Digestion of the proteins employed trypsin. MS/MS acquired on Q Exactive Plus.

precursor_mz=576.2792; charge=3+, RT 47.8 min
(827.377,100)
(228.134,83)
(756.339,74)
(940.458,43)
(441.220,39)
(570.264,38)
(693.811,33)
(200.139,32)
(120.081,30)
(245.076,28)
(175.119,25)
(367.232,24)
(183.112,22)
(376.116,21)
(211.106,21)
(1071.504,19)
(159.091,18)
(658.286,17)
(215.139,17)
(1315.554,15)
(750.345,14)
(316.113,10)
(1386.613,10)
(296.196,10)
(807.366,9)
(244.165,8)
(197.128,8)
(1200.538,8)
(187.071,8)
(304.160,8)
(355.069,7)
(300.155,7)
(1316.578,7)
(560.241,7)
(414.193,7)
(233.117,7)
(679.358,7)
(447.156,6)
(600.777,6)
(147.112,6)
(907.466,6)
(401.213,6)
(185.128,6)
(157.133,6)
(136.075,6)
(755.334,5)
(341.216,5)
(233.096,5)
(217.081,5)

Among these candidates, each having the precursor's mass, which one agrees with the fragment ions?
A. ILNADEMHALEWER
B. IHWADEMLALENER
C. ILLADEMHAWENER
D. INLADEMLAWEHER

Option: D; peptide: INLADEMLAWEHER. For the b and y ions, the match counts are 12 for A, 3 for B, 3 for C and 19 for D.

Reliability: 99%
Assigned peaks:
827.377 → y6
228.134 → b2
756.339 → y5
940.458 → y7
441.220 → y3
570.264 → y4
693.811 → y11^2
200.139 → a2
245.076 → int DE
175.119 → y1
376.116 → int DEM
211.106 → b2-17
1071.504 → y8
159.091 → W immonium
658.286 → y10^2
1315.554 → y10
750.345 → y12^2
316.113 → int ADE
1386.613 → y11
807.366 → y13^2
1200.538 → y9
187.071 → int AD
304.160 → y2
300.155 → int LAD
414.193 → y6^2
447.156 → int ADEM
600.777 → y9^2
185.128 → int LA
157.133 → int LA-28
341.216 → b3
217.081 → int DE-28